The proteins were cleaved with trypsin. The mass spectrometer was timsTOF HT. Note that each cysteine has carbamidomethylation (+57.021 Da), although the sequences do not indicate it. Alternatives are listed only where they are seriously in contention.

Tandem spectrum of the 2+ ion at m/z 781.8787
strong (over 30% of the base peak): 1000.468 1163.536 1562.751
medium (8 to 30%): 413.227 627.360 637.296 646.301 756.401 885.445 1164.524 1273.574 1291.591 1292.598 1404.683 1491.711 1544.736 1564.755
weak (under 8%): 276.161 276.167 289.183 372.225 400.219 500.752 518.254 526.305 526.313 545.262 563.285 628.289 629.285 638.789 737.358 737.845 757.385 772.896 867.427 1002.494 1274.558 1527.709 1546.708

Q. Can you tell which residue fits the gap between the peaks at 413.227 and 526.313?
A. The gap equals 113.086 and corresponds to leucine or isoleucine (L/I), which has a residue mass of 113.084.

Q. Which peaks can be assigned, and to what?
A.
* 276.167 = y2 +TR
* 413.227 = y3 +H
* 526.313 = y4 +L
* 627.360 = y5 +T
* 756.401 = y6 +E
* 885.445 = y7 +E
* 1000.468 = y8 +D
* 1163.536 = y9 +Y
* 1291.591 = y10 +Q
* 646.301 = y10²⁺
* 1404.683 = y11 +I
* 1491.711 = y12 +S
* 400.219 = b4
* 563.285 = b5 +Y
* 867.427 = y7-H2O
* 1273.574 = y10-H2O
* 1274.558 = y10-NH3
* 637.296 = y10-H2O²⁺
* 737.358 = y12-H2O²⁺
* 737.845 = y12-NH3²⁺
* 372.225 = a4
* 1562.751 = prec
* 1292.598 = y10+i

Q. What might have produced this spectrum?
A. ASIQYDEETLHTR
Match confidence: 99%

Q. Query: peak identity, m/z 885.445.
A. The peak at m/z 885.445 is y7: the last 7 residues (EETLHTR), charge 1+.

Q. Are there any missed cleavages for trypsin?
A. None.

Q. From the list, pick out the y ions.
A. y2, y3, y4, y5, y6, y7, y8, y9, y10, y11 and y12.

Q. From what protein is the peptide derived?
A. DNA-directed RNA polymerase subunit alpha (rpoA, A0A3M7LGB1), residues 242 to 254.